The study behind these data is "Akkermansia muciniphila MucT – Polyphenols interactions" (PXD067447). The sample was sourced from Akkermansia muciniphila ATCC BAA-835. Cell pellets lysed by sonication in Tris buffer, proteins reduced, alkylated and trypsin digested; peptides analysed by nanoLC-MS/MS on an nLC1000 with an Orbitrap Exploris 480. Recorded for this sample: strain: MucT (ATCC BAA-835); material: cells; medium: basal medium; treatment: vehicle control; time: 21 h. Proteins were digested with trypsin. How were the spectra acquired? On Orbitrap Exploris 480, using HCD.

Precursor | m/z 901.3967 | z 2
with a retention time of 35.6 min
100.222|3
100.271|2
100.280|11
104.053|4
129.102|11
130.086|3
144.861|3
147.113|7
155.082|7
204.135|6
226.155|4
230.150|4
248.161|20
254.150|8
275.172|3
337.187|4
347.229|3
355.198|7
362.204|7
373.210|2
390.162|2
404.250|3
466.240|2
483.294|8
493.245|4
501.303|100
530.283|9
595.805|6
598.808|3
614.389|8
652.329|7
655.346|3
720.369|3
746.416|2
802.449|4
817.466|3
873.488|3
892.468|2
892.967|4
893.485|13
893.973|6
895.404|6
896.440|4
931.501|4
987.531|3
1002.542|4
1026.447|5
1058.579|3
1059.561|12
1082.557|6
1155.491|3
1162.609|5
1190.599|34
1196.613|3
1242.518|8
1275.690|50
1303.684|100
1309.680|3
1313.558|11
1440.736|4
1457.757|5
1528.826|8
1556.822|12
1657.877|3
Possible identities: {"SSASGVASEMGADWFGSR": 0.90}
Modifications: none | Elemental formula: C75H112N22O28S | Calculated mass: 1800.7737 Da | Precursor mass error: +2.8 ppm | From protein: Peptidase M16 domain protein (Amuc_1312, B2URQ1) | Protein positions: 357-374 | Taxon: Akkermansia muciniphila | Residues whose order the peaks leave open: S1-G5, G11-W14, F15-R18
Peak labels:
104.053	Imm-M
390.162	b5
466.240	y4
895.404	y8
1026.447	y9
1155.491	y10
1242.518	y11
1313.558	y12
Apparently also in the isolation window: GVAARLQEAADNLMSAGK (2+), giving y1 147.113, y2 204.135, y3 275.172, y4 362.204, y5 493.245, y7 720.369, b11 1082.557, b13 1309.680